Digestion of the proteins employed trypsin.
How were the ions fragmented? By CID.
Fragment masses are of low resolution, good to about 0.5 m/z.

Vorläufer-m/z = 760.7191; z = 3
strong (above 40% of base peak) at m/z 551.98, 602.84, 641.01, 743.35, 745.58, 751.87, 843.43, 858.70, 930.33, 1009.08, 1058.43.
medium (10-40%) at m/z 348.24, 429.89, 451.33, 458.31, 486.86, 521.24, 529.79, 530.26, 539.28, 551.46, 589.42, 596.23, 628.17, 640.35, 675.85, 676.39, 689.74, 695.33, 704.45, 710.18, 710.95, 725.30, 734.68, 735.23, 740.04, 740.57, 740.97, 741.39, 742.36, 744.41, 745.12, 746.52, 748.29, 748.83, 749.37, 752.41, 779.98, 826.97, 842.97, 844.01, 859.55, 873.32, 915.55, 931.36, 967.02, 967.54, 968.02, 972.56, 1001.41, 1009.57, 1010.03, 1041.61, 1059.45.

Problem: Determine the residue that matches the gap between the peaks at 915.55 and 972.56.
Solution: With a residue mass of 57.02, glycine (G) matches the gap of 57.01.

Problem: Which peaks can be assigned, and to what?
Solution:
y4: 539.28
y5 +G: 596.23
y7 +NY: 873.32
y8 +G: 930.33
y9 +A: 1001.41
y10 +G: 1058.43
y10^2+: 529.79
b4: 745.58
b5 +I: 858.70
b6 +G: 915.55
b7 +G: 972.56
b10^2+ +SYG: 640.35
b11^2+ +A: 675.85
b12^2+ +G: 704.45
b14^2+ +NY: 843.43
b4 isotope: 746.52
b5 isotope: 859.55
y8 isotope: 931.36
y10 isotope: 1059.45

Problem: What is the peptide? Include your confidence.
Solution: (+304.21)-ITLIIGGSYGAGNYGM(+15.99)C(+57.02)GR
Assignment confidence: secure

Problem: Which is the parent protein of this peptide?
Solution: Methylcrotonoyl-CoA carboxylase beta chain, mitochondrial (MCCC2, Q9HCC0), residues 437 to 455.

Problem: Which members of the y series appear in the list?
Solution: y4, y5, y7, y8, y9 and y10.

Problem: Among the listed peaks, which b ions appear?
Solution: b4, b5, b6, b7, b10, b11, b12 and b14.